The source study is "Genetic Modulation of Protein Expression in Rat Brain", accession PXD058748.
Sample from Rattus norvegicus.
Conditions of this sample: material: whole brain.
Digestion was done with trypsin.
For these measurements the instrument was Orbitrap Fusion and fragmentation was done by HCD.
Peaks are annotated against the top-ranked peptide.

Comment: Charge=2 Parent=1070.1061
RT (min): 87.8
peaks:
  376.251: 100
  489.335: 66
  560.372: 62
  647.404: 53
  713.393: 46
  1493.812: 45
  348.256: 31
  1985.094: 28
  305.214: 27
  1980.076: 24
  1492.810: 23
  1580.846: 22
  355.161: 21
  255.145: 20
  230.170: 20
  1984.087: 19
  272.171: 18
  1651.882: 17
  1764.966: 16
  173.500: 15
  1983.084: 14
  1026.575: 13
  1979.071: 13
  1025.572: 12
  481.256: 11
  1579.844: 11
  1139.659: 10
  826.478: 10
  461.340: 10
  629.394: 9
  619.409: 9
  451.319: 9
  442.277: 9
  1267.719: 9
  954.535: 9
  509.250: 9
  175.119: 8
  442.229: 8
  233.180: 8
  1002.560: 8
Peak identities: b1 (376.251), b2 (489.335), b3 (560.372), b4 (647.404), y7 (713.393), a1 (348.256), cleaved tag (305.214), y14 (1492.810), int PEQ (355.161), y2-NH3 (255.145), y2 (272.171), y10 13C (1026.575), y10 (1025.572), y15 (1579.844), y8 (826.478), a2 (461.340), b4-H2O (629.394), a4 (619.409), y4 (442.277), y9 (954.535), y1 (175.119), int EQLA (442.229)
Match: (tmtpro)-ALASPEQLAQLPSSGLPR [0.99]
Theoretical neutral mass: 2138.2020 Da
Error: -2.0 ppm
Explained intensity: 66%
Observed mass: 2138.198 Da
Order not shown by the fragments: P5-L8, P12-S14, G15-L16